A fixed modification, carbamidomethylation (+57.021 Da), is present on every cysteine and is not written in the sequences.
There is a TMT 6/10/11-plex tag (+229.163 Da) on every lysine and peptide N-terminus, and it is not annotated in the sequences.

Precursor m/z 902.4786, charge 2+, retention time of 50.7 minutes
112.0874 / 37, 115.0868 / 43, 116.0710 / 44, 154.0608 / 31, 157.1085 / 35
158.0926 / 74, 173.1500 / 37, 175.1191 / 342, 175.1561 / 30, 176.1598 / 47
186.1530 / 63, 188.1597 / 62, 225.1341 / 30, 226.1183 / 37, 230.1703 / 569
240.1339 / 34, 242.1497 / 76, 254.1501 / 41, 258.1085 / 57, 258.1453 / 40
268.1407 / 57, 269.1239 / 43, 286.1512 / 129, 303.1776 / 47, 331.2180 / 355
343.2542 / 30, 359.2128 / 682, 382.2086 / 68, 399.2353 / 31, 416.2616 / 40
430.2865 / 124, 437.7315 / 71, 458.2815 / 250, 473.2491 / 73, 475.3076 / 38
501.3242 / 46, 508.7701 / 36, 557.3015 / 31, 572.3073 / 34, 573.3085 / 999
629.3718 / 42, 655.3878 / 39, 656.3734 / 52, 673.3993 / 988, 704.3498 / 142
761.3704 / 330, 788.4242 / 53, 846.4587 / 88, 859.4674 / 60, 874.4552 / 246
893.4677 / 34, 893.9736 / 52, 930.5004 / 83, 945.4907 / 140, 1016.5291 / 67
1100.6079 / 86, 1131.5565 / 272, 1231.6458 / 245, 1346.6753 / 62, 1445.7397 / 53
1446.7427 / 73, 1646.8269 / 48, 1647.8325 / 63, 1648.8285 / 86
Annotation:
mz,ion
573.3085,b(3)
673.3993,y(6)
359.2128,b(1)
230.1703,cleaved tag
331.2180,a(1)
175.1191,y(1)
761.3704,b(5)
1131.5565,b(9)
458.2815,b(2)
874.4552,b(6)
1231.6458,y(12)
704.3498,b(4)
945.4907,b(7)
286.1512,y(2)-NH3
430.2865,a(2)
846.4587,a(6)
1100.6079,y(11)
930.5004,y(9)
242.1497,internal LQ
158.0926,y(1)-NH3
1446.7427,y(14) isotope
1016.5291,b(8)
1346.6753,y(13)
859.4674,y(8)
258.1085,internal AAD
788.4242,y(7)
1445.7397,y(14)
656.3734,y(6)-NH3
893.9736,precursor-H2O²⁺ isotope
303.1776,y(2)
258.1453,internal VGT
416.2616,y(3)
655.3878,y(6)-H2O
112.0874,imm. R-NH3
157.1085,y(1)-H2O
893.4677,precursor-H2O²⁺
240.1339,internal VGT-H2O
557.3015,y(5)-NH3
399.2353,y(3)-NH3
What it could be:
  EVDMGLAADVGTLQR	confident, 99%
PTMs: only the fixed ones | Molecular formula: C73[13C]4H131N20[15N]O26S | Calculated monoisotopic mass: 1802.9399 Da | Share of listed intensity explained: 86% | Backbone bonds with an ion: 12 of 14 | Protein match: Delta(3,5)-Delta(2,4)-dienoyl-CoA isomerase, mitochondrial (Ech1, O35459) | Location: 196-210 | Organism: Mus musculus | Precursor neutral mass: 1802.943 Da

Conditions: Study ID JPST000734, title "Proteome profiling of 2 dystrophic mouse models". The sample under study is from Mus musculus. Experimental condition: strain: C57BL/6 background; material: tibialis anterior muscle; health: mixed: healthy and Duchenne muscular dystrophy models; time: 80 weeks of age; multiplexed genotypes: wild type, mdx, mdx52 (3 mice each); fraction: IEF fraction 09. Protease used: trypsin. Acquisition details: instrument Q Exactive, fragmentation HCD.